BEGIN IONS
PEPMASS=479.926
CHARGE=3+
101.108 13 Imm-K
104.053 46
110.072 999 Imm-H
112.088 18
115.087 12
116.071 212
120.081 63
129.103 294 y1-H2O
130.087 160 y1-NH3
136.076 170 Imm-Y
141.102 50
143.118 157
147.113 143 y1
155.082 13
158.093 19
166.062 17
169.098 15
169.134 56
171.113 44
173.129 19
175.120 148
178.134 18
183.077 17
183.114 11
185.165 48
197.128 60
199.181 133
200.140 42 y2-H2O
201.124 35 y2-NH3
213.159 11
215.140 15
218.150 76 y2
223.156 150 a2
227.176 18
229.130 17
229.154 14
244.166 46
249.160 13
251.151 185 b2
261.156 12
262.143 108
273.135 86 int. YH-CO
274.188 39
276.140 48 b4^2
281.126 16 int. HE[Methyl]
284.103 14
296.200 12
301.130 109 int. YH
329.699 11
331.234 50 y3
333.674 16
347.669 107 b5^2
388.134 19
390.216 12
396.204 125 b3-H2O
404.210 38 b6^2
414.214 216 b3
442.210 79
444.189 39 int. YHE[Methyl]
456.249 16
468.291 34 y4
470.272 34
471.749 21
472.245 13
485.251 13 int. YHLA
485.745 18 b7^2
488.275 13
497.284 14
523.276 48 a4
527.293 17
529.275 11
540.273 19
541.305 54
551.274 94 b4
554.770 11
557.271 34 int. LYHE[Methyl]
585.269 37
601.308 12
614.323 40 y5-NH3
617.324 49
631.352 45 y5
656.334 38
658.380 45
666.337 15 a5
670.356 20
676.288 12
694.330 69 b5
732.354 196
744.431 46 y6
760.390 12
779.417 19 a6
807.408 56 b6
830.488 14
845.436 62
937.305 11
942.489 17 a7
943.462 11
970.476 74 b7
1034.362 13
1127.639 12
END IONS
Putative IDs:
#1 HLYHE[Methyl]LYHLAK (90%)
Formula: C69H100N18O16
Matched intensity: 61%
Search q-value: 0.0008
From protein: Ribosomal protein L19 (NCU05804, Q7S5N9)
Location: 118-128
Taxon: Neurospora crassa
Precursor neutral mass: 1436.756 Da
Residues whose order the peaks leave open: H1-L2

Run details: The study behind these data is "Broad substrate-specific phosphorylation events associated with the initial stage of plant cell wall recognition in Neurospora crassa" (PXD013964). The material is from Neurospora crassa. Mycelia lysed, reduced, alkylated, trypsin digested, C18 desalted; 200 µg peptides enriched for phosphopeptides by Fe3+-NTA IMAC; label-free LC-MS/MS on Q Exactive (HF) for global and phospho-proteome. Conditions of this sample: strain: FGSC 2489; genotype: wild type; medium: Vogel's salts, pre-grown on 2% sucrose; treatment: cellobiose; dose: 0.5%; time: 2 minute. Proteolytic enzyme: trypsin.